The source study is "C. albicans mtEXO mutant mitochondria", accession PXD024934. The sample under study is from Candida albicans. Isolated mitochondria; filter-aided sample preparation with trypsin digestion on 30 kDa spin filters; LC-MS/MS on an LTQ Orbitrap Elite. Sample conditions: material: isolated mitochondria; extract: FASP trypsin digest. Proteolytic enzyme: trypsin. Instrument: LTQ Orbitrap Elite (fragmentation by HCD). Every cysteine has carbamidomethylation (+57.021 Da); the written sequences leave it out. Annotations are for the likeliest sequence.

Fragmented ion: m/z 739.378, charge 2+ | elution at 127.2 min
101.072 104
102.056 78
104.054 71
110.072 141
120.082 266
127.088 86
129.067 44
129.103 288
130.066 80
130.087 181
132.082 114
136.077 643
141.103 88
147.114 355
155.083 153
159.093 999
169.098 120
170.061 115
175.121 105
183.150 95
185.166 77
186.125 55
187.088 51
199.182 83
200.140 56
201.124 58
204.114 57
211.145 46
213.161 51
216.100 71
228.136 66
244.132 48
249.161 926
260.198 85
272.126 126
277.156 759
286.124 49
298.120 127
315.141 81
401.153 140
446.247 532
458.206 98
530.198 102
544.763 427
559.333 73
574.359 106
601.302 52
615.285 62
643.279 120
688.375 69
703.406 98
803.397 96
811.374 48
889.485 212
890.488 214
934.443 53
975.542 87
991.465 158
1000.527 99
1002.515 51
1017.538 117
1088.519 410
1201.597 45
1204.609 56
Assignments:
  249.161 a2
  277.156 b2
  136.077 immonium Y
  446.247 y4
  544.763 y10^2
  1088.519 y10
  147.114 y1
  129.103 y1-H2O
  130.087 y1-NH3
  991.465 y9
  155.083 int. PG
  401.153 int. PGMD
  169.098 int. PA
  643.279 int. PGMDEL
  530.198 int. PGMDE
  803.397 y7
  183.150 int. LP-CO
  141.103 int. PA-CO
  127.088 int. PG-CO
  102.056 immonium E
  559.333 y5
  104.054 immonium M
  688.375 y6
  934.443 y8
  601.302 y11^2
  286.124 int. PGM
  211.145 int. LP
  1201.597 y11
Leading candidate: LYLPGMDELPAMK, confident, 99%
Mods: none
Calculated mass: 1476.7357 Da
Protein: Coatomer subunit alpha (CAALFM_C301720CA, A0A1D8PJB0)
Position in protein: 972-984
Species: Candida albicans
Measured neutral mass: 1476.741 Da
Order not shown by the fragments: L1-Y2, P10-M12
Apparently also in the isolation window: GDVWQWESNLIK (2+), giving y2 260.198, b3 272.126, b4 458.206, y5 574.359, y6 703.406, y7 889.485, y8 1017.538